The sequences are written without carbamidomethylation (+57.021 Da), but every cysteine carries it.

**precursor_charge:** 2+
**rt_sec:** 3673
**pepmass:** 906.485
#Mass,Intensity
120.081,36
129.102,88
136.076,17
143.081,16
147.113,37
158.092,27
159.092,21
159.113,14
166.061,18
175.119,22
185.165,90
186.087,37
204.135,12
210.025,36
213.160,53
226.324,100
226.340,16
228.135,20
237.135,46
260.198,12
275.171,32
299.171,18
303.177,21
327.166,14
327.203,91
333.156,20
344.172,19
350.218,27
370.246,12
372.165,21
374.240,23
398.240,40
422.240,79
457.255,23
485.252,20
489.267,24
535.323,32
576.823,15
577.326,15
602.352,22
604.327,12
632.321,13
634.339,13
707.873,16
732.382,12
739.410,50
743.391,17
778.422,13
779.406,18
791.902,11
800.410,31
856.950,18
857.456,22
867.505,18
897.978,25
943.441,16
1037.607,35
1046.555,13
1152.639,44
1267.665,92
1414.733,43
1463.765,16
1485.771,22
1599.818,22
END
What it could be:
1. VINAFDDGLKHLDNLK: very high, 99%
Modified residues: none
Monoisotopic mass: 1810.9577 Da
Bonds covered: 14 of 15
Precursor neutral mass: 1810.955 Da
Residues the ladder does not order: G8-L9
Fragment assignments: {"F immonium": 120.081, "y1-H2O": 129.102, "y1": 147.113, "int(NA-CO)": 158.092, "a2": 185.165, "int(NA)": 186.087, "b2": 213.160, "int(IN)": 228.135, "y2": 260.198, "int(INA)": 299.171, "b3": 327.203, "int(NAF)": 333.156, "a4": 370.246, "y3": 374.240, "b4": 398.240, "y4": 489.267, "y10++": 576.823, "y10++ isotope": 577.326, "y5": 602.352, "y11++": 634.339, "y12++": 707.873, "y6": 739.410, "y13++": 743.391, "y14-NH3++": 791.902, "y14++": 800.410, "y15++": 856.950, "y15++ isotope": 857.456, "y7": 867.505, "prec-NH3++": 897.978, "y9": 1037.607, "y10": 1152.639, "y11": 1267.665, "y12": 1414.733, "y13": 1485.771, "y14": 1599.818}

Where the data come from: Sample origin: Rattus norvegicus. The sample: strain: Brown Norway; material: visual cortex. Protease for the digest: trypsin. Instrument for these spectra: Orbitrap Exploris 480.